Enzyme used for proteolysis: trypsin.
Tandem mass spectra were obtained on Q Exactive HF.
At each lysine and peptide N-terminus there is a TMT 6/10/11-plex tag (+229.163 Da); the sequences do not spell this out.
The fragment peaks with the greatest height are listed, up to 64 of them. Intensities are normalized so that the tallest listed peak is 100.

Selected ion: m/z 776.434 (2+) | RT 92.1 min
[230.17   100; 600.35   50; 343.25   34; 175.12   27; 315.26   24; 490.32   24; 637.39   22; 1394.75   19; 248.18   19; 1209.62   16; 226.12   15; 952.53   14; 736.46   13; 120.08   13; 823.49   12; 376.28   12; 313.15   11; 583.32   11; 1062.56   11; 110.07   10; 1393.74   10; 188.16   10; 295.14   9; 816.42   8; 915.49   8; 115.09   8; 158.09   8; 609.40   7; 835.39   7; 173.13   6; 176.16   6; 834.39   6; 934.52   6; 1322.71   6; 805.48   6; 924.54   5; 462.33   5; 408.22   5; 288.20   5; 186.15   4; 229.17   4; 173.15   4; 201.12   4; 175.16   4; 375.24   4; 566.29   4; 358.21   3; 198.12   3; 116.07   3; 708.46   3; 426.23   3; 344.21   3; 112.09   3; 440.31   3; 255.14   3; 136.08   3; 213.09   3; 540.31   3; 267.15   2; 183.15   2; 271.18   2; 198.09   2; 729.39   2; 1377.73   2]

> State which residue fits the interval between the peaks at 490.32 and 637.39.
The residue matching the gap of 147.07 is phenylalanine (F), residue mass 147.07.

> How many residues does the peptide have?
Peptide length = 11 residues.

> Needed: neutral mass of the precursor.
1550.853 Da; that is (m/z − 1.00728) times 2.

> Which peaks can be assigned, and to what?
[(175.12, "y1"), (288.20, "y2"), (375.24, "y3"), (600.35, "y5"), (729.39, "y6"), (816.42, "y7"), (915.49, "y8"), (1062.56, "y9"), (1209.62, "y10"), (343.25, "b1"), (490.32, "b2"), (637.39, "b3"), (736.46, "b4"), (823.49, "b5"), (952.53, "b6"), (158.09, "y1-NH3"), (271.18, "y2-NH3"), (358.21, "y3-NH3"), (583.32, "y5-NH3"), (805.48, "b5-H2O"), (934.52, "b6-H2O"), (315.26, "a1"), (462.33, "a2"), (609.40, "a3"), (708.46, "a4"), (924.54, "a6"), (173.13, "int(SI-CO)"), (198.12, "int(PQ-CO)"), (201.12, "int(SI)"), (226.12, "int(PQ)"), (295.14, "int(PQS-H2O)"), (313.15, "int(PQS)"), (426.23, "int(PQSI)"), (112.09, "Imm-R-NH3"), (120.08, "Imm-F"), (230.17, "tag ion")]

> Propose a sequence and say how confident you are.
- LFFVSEPQSIR (prob. 0.99)

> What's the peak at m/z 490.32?
That's b2 at m/z 490.32, in other words the first 2 residues (LF), charge 1+.

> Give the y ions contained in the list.
y1, y2, y3, y5, y6, y7, y8, y9 and y10.